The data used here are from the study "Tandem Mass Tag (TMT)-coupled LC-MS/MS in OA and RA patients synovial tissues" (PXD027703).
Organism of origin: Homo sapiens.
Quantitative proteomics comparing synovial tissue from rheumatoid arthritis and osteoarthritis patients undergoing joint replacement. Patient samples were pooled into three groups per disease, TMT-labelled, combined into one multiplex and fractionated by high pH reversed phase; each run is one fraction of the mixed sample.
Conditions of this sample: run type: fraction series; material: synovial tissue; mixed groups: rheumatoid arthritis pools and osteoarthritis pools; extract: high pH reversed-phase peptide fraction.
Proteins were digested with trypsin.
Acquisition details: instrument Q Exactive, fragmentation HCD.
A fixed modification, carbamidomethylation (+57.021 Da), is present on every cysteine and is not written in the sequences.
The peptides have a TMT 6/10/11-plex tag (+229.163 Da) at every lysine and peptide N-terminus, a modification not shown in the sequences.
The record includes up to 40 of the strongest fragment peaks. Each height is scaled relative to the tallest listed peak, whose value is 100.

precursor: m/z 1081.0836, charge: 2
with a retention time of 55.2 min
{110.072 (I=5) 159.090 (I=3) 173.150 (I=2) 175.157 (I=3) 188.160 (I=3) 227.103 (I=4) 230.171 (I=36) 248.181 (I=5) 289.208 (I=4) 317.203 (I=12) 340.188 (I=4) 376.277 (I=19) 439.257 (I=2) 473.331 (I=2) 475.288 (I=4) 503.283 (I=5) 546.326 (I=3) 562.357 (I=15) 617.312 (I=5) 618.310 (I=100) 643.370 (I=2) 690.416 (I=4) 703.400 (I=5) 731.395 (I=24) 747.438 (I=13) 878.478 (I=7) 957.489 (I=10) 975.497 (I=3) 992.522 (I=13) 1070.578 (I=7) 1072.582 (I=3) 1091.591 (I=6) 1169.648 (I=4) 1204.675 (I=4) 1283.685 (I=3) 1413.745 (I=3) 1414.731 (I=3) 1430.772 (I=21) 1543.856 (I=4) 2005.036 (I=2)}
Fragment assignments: 376.277 (y1), 562.357 (y2), 690.416 (y3), 747.438 (y4), 878.478 (y5), 992.522 (y6), 1091.591 (y7), 1204.675 (y8), 1430.772 (y10), 1543.856 (y11), 317.203 (b1), 503.283 (b2), 618.310 (b3), 731.395 (b4), 957.489 (b6), 1070.578 (b7), 1169.648 (b8), 1283.685 (b9), 1414.731 (b10), 975.497 (y6-NH3), 1413.745 (y10-NH3), 289.208 (a1), 475.288 (a2), 703.400 (a4), 227.103 (internal PE), 340.188 (internal IPE), 439.257 (internal PELV), 159.090 (imm. W), 230.171 (intact tag)
Sequence: SWDIPELVNMGQWK
Estimated probability: 0.99
Formula: C94[13C]8H155N21[15N]2O26S; Calculated monoisotopic mass: 2160.1443 Da; Backbone bonds with an ion: 12 of 13; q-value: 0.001; Protein: Complement C3 (C3, P01024); Position in protein: 192-205; Measured neutral mass: 2160.153 Da; Termini: one end was not made by the enzyme; Order taken from the database: P5-E6